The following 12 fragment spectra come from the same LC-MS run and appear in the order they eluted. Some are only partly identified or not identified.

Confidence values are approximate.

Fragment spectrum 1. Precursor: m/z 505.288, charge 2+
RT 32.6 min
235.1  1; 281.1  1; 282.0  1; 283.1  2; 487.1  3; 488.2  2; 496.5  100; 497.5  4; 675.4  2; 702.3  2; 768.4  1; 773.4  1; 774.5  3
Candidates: {"QLEELHIK": "tentative, 60%"}
Fragment ions:
parent-H2O++ 496.5

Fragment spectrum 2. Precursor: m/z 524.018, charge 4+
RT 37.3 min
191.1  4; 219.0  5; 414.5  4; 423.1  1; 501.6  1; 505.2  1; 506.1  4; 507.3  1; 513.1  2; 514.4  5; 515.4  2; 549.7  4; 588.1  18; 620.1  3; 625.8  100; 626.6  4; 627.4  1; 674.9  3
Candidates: {"AFLDGAAAEDKNATNKDLTK": "good, 90%"}
Fragment ions:
a2 191.1
b2 219.0
y16+++ 549.7
y17+++ 588.1
y18+++ 625.8
y19+++ 674.9

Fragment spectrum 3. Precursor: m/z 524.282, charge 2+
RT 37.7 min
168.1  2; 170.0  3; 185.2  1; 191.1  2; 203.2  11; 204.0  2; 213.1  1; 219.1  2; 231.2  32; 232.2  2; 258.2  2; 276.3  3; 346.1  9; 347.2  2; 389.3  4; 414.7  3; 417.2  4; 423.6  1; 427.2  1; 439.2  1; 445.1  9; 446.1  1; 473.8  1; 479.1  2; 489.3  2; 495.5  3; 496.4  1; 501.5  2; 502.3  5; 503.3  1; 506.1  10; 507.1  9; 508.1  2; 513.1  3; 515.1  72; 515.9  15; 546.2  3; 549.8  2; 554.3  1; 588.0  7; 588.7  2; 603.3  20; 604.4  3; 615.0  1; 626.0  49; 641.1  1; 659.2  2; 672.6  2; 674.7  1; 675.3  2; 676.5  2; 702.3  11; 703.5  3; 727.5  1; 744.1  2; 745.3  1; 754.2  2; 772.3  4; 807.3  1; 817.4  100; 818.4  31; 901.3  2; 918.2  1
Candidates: {"TEDVTLIEK": "firm, 99%"}
Fragment ions:
a2 203.2
b2 231.2
y2 276.3
b3 346.1
y3 389.3
a4 417.2
b4 445.1
b4 iso1 446.1
y4 502.3
y4 iso1 503.3
parent-H2O++ 515.1
b5 546.2
y5 603.3
y5 iso1 604.4
b6 659.2
y6 702.3
y6 iso1 703.5
b7 772.3
y7 817.4
y7 iso1 818.4
b8 901.3

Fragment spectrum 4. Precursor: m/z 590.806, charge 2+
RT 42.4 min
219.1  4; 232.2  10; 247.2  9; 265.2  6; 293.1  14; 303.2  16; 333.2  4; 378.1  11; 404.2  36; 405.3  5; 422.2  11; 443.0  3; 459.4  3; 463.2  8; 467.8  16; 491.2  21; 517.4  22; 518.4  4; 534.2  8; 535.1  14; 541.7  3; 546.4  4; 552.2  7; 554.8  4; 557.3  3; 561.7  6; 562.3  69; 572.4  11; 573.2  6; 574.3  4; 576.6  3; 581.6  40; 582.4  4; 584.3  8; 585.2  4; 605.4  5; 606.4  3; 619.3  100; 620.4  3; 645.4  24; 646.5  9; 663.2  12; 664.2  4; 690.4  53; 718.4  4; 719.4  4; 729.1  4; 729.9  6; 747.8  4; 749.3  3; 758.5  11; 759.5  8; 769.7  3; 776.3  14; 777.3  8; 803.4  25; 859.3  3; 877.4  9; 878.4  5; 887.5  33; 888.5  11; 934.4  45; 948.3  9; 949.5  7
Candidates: {"FVMIAGPSSSGK": "good, 95%"}
Fragment ions:
a2 219.1
b2 247.2
y4 or b3 378.1
y10++ 467.8
b4 491.2
y11++ 517.4
y6 or b5 562.3
parent-H2O++ 581.6
y7 619.3
y7 iso1 620.4
y8 690.4
y9 or b8 803.4
y10 934.4

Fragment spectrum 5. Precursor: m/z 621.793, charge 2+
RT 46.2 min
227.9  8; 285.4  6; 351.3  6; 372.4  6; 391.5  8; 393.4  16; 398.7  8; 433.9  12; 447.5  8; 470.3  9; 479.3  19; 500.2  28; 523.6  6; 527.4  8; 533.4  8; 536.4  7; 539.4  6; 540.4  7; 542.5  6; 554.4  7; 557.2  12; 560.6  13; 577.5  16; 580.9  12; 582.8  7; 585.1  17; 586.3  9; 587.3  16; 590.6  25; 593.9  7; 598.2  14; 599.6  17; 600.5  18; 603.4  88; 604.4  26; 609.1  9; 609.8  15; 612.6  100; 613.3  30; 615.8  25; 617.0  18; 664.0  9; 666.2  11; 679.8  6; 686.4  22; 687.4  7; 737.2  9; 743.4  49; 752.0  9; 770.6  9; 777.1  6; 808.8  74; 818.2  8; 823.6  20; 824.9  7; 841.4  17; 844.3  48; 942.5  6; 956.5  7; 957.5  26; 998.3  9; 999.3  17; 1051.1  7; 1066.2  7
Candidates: {"DGILTGYM(ox)NSR": "firm, 99%"}
Fragment ions:
y6++ 372.4
y8++ 479.3
b5 500.2
b6-H2O 539.4
parent-H2O++ 612.6
y5 686.4
y5 iso1 687.4
y6 743.4
y7 844.3
y8 957.5

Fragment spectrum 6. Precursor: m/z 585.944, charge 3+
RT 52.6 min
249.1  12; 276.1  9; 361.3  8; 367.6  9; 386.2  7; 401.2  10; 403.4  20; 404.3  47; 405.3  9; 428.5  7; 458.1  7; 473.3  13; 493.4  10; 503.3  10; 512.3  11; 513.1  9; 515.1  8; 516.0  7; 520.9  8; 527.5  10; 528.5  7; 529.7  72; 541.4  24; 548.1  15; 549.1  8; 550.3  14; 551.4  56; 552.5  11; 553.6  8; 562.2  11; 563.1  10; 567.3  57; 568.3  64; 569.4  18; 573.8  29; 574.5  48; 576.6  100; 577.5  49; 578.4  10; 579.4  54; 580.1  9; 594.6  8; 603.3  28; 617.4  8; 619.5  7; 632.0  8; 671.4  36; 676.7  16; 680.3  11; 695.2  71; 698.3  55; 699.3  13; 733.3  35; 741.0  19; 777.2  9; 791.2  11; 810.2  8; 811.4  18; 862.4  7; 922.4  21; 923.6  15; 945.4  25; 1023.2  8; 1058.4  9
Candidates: {"QM(ox)GSAQNPDIFFQTR": "firm, 99%"}
Fragment ions:
y2 or b2 276.1
y3-H2O 386.2
y3 404.3
y3 iso1 405.3
b9++ 473.3
y8++ 512.3
b10-H2O++ 520.9
b10++ 529.7
y4 551.4
y4 iso1 552.5
parent-H2O+++ 580.1
b11++ 603.3
b6 619.5
y5-H2O 680.3
y5 698.3
y5 iso1 699.3
b7 733.3
b13++ or y13++ 741.0
y6 811.4
b9 945.4
b10 1058.4

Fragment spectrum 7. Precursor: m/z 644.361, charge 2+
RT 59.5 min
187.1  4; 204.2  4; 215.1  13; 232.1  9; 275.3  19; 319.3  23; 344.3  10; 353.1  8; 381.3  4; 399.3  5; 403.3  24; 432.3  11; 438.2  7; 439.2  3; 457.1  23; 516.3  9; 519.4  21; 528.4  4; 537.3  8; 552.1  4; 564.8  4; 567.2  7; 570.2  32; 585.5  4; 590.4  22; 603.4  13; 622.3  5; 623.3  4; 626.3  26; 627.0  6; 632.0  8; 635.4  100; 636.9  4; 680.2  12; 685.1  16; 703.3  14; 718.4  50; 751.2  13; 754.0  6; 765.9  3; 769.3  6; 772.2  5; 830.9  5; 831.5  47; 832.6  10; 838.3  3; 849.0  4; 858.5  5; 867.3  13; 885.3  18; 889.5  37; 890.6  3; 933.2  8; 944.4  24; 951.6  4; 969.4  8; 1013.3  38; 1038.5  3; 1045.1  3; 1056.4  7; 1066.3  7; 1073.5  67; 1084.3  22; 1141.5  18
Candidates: {"TIEIIDSLQAGK": "firm, 99%"}
Fragment ions:
y2 204.2
b2 215.1
y3 275.3
b3 344.3
y4 403.3
b4 457.1
y5 516.3
y10++ 537.3
b5 570.2
y6 603.4
parent-H2O++ 635.4
b6 685.1
y7 718.4
b7 772.2
y8 831.5
y8 iso1 832.6
b8-H2O 867.3
b8 885.3
y9 944.4
b9 1013.3
y10 1073.5
b10 1084.3
b11 1141.5

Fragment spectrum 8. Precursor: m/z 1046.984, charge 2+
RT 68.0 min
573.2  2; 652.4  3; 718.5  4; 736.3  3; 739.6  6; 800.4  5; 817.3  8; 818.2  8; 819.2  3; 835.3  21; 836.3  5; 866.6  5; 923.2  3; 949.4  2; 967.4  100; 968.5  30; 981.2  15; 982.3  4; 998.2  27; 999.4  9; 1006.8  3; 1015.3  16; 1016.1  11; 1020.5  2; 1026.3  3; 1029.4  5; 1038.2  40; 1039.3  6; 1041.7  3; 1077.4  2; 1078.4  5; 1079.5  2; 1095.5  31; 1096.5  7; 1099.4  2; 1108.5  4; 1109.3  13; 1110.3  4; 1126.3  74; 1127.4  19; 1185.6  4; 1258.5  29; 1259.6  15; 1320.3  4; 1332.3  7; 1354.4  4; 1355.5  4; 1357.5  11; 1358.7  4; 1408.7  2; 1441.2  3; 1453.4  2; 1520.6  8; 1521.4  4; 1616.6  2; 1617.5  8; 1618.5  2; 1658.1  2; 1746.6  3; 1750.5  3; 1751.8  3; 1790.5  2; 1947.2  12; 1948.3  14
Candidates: {"NEVTEYVYQPMSSFDGVK": "firm, 99%"}
Fragment ions:
b5 573.2
y6 652.4
b6 736.3
b7-H2O 817.3
b7 835.3
b7 iso1 836.3
y9-H2O 949.4
y9 967.4
y9 iso1 968.5
b8-NH3 981.2
b8-NH3 iso1 982.3
b8 998.2
parent-H2O++ 1038.2
y10-H2O 1077.4
y10-NH3 1078.4
y10-NH3 iso1 1079.5
y10 1095.5
y10 iso1 1096.5
b9-H2O 1108.5
b9-NH3 1109.3
b9-NH3 iso1 1110.3
b9 1126.3
b9 iso1 1127.4
y11 1258.5
y11 iso1 1259.6
b11 1354.4
b11 iso1 1355.5
y12 1357.5
y12 iso1 1358.7
y13 1520.6
b15 1790.5

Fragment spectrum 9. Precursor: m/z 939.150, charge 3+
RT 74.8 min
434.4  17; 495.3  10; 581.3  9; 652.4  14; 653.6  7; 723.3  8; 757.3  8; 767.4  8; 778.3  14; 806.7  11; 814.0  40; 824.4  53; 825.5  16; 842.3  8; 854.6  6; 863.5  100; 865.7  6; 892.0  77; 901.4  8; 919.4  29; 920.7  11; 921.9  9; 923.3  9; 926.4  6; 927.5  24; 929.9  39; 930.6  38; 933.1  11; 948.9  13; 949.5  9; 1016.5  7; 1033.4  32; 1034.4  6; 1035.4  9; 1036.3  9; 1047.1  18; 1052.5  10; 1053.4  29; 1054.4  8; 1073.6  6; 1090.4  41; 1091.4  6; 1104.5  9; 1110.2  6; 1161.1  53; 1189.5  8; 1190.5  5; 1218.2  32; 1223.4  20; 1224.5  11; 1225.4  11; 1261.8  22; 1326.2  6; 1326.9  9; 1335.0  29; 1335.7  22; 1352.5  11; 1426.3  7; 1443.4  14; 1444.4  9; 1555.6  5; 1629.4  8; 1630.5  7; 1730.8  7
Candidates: {"INNDLSGTHDIYLVAVGNPVDLNSFK": "good, 90%"}
Fragment ions:
y4 495.3
y6 723.3
b14++ 778.3
b15++ 814.0
b16-H2O++ 854.6
b16++ or y24+++ 863.5
b17++ 892.0
y8-H2O or y25+++ 901.4
y8 919.4
parent-H2O+++ 933.1
b18++ 948.9
y9-NH3 1016.5
y9 1033.4
y9 iso1 1034.4
b20++ 1047.1
y10-NH3 1073.6
y10 1090.4
y10 iso1 1091.4
b21++ 1104.5
b22++ 1161.1
y11 1189.5
y11 iso1 1190.5
b23++ 1218.2
b24++ 1261.8
b25-H2O++ 1326.2
b25++ 1335.0
b14 1555.6
y16-H2O 1730.8

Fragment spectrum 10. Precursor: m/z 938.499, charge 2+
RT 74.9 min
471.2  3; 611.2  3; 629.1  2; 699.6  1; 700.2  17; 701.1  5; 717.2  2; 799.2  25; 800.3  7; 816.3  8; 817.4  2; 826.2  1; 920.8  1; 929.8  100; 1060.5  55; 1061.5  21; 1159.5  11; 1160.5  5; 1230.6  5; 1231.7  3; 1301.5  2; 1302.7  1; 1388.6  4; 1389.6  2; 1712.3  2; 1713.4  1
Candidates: {"QPYVSAAVPQEIFDAIK": "good, 90%"}
Fragment ions:
b4-NH3 471.2
b6-NH3 629.1
b7-NH3 700.2
b7-NH3 iso1 701.1
b7 717.2
b8-NH3 799.2
b8-NH3 iso1 800.3
b8 816.3
parent-H2O++ 929.8
y9 1060.5
y9 iso1 1061.5
y10 1159.5
y10 iso1 1160.5
y11 1230.6
y11 iso1 1231.7
y12 1301.5
y12 iso1 1302.7
y13 1388.6
y13 iso1 1389.6

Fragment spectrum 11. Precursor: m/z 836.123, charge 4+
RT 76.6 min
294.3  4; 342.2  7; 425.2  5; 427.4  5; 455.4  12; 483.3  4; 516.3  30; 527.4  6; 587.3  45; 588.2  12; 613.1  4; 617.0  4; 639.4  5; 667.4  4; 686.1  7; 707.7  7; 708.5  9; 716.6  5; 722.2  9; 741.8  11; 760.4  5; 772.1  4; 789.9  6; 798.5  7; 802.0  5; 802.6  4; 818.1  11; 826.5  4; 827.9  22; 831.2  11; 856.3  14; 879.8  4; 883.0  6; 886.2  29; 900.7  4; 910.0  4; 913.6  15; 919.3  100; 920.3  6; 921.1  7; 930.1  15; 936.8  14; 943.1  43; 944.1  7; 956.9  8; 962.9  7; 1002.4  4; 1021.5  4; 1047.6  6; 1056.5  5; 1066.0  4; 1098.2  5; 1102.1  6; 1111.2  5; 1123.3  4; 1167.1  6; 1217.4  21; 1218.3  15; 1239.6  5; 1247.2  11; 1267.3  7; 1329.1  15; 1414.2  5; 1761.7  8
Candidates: {"VNAVVSSMDAFYEAFDIQEGDGM(ox)YVAPEDR": "fair, 75%", "VNAVVSSM(ox)DAFYEAFDIQEGDGMYVAPEDR": "speculative, 10%"}
Positional isomers that this scan does not fully resolve.
Fragment ions for the leading candidate:
y5++ 294.3
y7++ 425.2
a5 455.4
b5 483.3
y4 516.3
y9++ 527.4
y5 587.3
y5 iso1 588.2
b7-H2O 639.4
y13++ 741.8
a8 760.4
y14++ 798.5
y15++ 856.3
b25+++ 919.3
y19-H2O++ 1102.1
y19++ 1111.2
b23++ 1247.2

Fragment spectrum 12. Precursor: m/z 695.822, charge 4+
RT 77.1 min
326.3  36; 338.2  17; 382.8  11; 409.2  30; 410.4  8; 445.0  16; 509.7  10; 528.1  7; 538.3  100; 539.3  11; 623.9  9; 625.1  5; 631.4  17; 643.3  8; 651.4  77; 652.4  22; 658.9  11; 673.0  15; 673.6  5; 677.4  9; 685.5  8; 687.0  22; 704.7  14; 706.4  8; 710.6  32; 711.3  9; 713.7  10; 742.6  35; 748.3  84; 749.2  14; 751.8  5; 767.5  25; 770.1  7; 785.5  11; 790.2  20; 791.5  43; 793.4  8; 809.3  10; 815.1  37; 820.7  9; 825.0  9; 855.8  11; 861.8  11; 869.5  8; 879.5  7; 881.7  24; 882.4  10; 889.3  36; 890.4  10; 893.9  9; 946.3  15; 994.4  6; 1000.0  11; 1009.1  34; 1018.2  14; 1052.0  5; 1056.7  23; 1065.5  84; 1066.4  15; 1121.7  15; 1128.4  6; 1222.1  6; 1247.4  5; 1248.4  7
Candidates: {"VVDLTDFVENDFDNYDDIIEAYR": "firm, 99%"}
Fragment ions:
y5++ 326.3
y2 338.2
y6++ 382.8
y3 409.2
b5 528.1
y4 538.3
y4 iso1 539.3
b6 643.3
y5 651.4
y5 iso1 652.4
y12++ 767.5
b7 790.2
y13++ 825.0
y7 879.5
y14++ 881.7
b8 889.3
b8 iso1 890.4
b15++ 893.9
y15++ 946.3
y8 994.4
b17-H2O++ 1000.0
b17++ 1009.1
b18-H2O++ 1056.7
b18++ 1065.5
b21++ 1222.1
b11 1247.4

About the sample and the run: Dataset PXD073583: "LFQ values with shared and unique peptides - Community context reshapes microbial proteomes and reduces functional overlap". Sample conditions: medium: YCFA medium. The protease here was trypsin. The experiment used CID for fragmentation. Expect fragment mass errors of up to 0.5 m/z.